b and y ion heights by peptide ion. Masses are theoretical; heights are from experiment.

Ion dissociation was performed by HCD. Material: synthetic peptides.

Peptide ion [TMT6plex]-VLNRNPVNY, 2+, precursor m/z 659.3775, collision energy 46
182.081[93] = y_1
296.124[155] = y_2
329.239[999] = b_1
356.737[463] = b_4++
395.193[21] = y_3
413.758[206] = b_5++
442.323[803] = b_2
462.285[185] = b_6++
492.245[113] = y_4
511.819[62] = b_7++
556.366[700] = b_3
568.841[21] = b_8++
712.467[103] = b_4
762.389[51] = y_6
876.432[41] = y_7
989.516[82] = y_8

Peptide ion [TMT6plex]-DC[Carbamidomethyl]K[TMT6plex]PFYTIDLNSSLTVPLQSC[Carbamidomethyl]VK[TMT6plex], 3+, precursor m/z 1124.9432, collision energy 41
345.197[150] = b_1
376.276[430] = y_1
431.746[90] = b_3++
475.344[150] = y_2
480.273[30] = b_4++
505.228[40] = b_2
530.805[30] = y_7++
553.807[180] = b_5++
635.339[310] = b_6++
685.863[330] = b_7++
722.407[280] = y_4
742.405[100] = b_8++
799.918[999] = b_9++
850.465[140] = y_5
856.460[130] = b_10++
862.486[120] = b_3
913.482[130] = b_11++
956.998[30] = b_12++
959.538[20] = b_4
963.549[70] = y_6
1060.602[400] = y_7
1106.607[50] = b_5
1107.579[20] = b_15++
1159.671[30] = y_8
1269.670[50] = b_6
1370.718[20] = b_7
1598.829[30] = b_9

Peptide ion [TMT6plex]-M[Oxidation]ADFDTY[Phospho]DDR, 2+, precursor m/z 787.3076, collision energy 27
175.119[470] = y_1
290.146[999] = y_2
377.206[130] = b_1
448.243[60] = b_2
563.270[330] = b_3
710.338[60] = b_4
749.250[559] = y_5
825.365[310] = b_5
864.277[60] = y_6
926.413[50] = b_6
1011.346[310] = y_7
1126.372[40] = y_8
1197.410[90] = y_9
1284.469[250] = b_8
1399.496[110] = b_9

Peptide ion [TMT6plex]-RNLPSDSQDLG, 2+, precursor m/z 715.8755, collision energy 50
189.123[128] = y_2
386.271[468] = b_1
399.245[191] = b_5++
456.759[999] = b_6++
500.314[361] = b_2
613.398[149] = b_3
797.483[64] = b_5
912.510[361] = b_6
999.542[21] = b_7

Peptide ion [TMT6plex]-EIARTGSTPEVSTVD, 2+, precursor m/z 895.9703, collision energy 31
233.113[140] = y_2
334.161[30] = y_3
359.213[120] = b_1
421.193[40] = y_4
472.297[50] = b_2
520.261[10] = y_5
523.296[80] = b_8++
543.334[30] = b_3
571.822[10] = b_9++
636.343[599] = b_10++
685.878[519] = b_11++
699.435[40] = b_4
729.393[609] = b_12++
746.357[110] = y_7
779.917[999] = b_13++
800.483[20] = b_5
829.452[759] = b_14++
847.404[20] = y_8
857.504[20] = b_6
944.536[30] = b_7
1045.584[140] = b_8
1248.607[10] = y_12
1271.679[120] = b_10
1319.644[30] = y_13
1370.748[80] = b_11
1432.728[50] = y_14
1457.780[50] = b_12
1558.827[20] = b_13

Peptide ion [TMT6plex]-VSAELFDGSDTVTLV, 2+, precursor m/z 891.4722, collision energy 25
231.170[241] = y_2
329.239[86] = b_1
332.218[155] = y_3
616.350[207] = b_4
729.434[603] = b_5
876.503[999] = b_6
991.530[568] = b_7
1048.551[172] = b_8
1135.583[207] = b_9
1250.610[482] = b_10
1351.658[172] = b_11
1450.726[258] = b_12

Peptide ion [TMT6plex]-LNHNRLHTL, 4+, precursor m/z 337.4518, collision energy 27
132.102[500] = y_1
233.150[333] = y_2
288.838[150] = b_5+++
297.503[83] = y_7+++
297.682[400] = b_3++
343.254[733] = b_1
354.703[166] = b_4++
372.219[483] = b_7+++
377.222[83] = y_6++
405.902[150] = b_8+++
432.754[999] = b_5++
445.751[166] = y_7++
457.297[733] = b_2
489.296[566] = b_6++
557.825[849] = b_7++
594.356[83] = b_3

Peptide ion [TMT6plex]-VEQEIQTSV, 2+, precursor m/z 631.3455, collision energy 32
118.086[40] = y_1
205.118[230] = y_2
306.166[90] = y_3
329.239[50] = b_1
434.225[20] = y_4
458.281[90] = b_2
586.340[150] = b_3
715.382[999] = b_4
828.466[669] = b_5
956.525[330] = b_6
1057.573[60] = b_7

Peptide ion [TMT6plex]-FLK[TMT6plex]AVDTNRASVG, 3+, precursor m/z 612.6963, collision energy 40
175.108[100] = y_2
377.239[470] = b_1
424.294[390] = b_3++
459.812[450] = b_4++
489.278[40] = y_5
490.323[220] = b_2
509.347[360] = b_5++
566.860[999] = b_6++
603.321[80] = y_6
617.384[180] = b_7++
673.883[230] = y_11++
674.405[420] = b_8++
704.369[959] = y_7
730.425[320] = y_12++
819.396[190] = y_8
918.464[150] = y_9
989.501[200] = y_10

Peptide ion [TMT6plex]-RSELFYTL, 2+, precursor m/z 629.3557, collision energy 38
132.102[170] = y_1
233.150[579] = y_2
358.219[320] = b_4++
386.271[70] = b_1
396.213[10] = y_3
431.753[999] = b_5++
473.303[30] = b_2
513.284[699] = b_6++
563.808[320] = b_7++
602.346[180] = b_3
715.430[260] = b_4
862.498[569] = b_5
1025.562[200] = b_6
1126.609[40] = b_7

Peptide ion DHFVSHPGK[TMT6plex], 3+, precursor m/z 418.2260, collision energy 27
253.093[320] = b_2
265.679[999] = y_3++
362.164[60] = b_6++
376.276[130] = y_1
377.724[40] = y_5++
400.162[90] = b_3
427.258[90] = y_6++
433.297[360] = y_2
499.230[80] = b_4
500.793[330] = y_7++
530.350[480] = y_3
586.262[70] = b_5
723.321[30] = b_6

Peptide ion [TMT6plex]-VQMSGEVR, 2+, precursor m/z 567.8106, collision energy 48
175.119[999] = y_1
274.187[360] = y_2
329.239[360] = b_1
457.297[460] = b_2
460.251[60] = y_4
547.283[80] = y_5
588.338[160] = b_3
675.370[120] = b_4
678.324[80] = y_6
732.391[220] = b_5
806.383[80] = y_7
861.434[160] = b_6

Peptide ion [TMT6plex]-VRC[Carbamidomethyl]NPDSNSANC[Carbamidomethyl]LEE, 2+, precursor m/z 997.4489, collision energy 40
148.060[77] = y_1
277.103[46] = y_2
329.239[215] = b_1
390.187[31] = y_3
485.340[169] = b_2
529.766[200] = b_7++
586.788[676] = b_8++
630.304[814] = b_9++
645.370[77] = b_3
665.822[492] = b_10++
722.844[999] = b_11++
759.413[354] = b_4
802.859[215] = b_12++
856.466[46] = b_5
859.401[46] = b_13++
923.922[15] = b_14++
971.493[615] = b_6
1058.525[77] = b_7
1172.568[123] = b_8
1259.600[77] = b_9
1330.637[46] = b_10
1444.680[77] = b_11

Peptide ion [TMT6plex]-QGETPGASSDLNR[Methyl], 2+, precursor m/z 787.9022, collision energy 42
189.135[739] = y_1
303.178[80] = y_2
358.229[529] = b_1
415.250[220] = b_2
416.262[999] = y_3
417.209[20] = y_8++
465.736[20] = y_9++
531.289[40] = y_4
544.293[729] = b_3
618.321[70] = y_5
645.341[519] = b_4
705.353[40] = y_6
776.390[40] = y_7
799.415[150] = b_6
833.411[60] = y_8
870.452[120] = b_7
930.464[310] = y_9
957.484[40] = b_8
1031.512[100] = y_10
1044.516[10] = b_9
1159.543[180] = b_10
1160.554[100] = y_11
1217.576[130] = y_12
1272.627[10] = b_11
1386.670[20] = b_12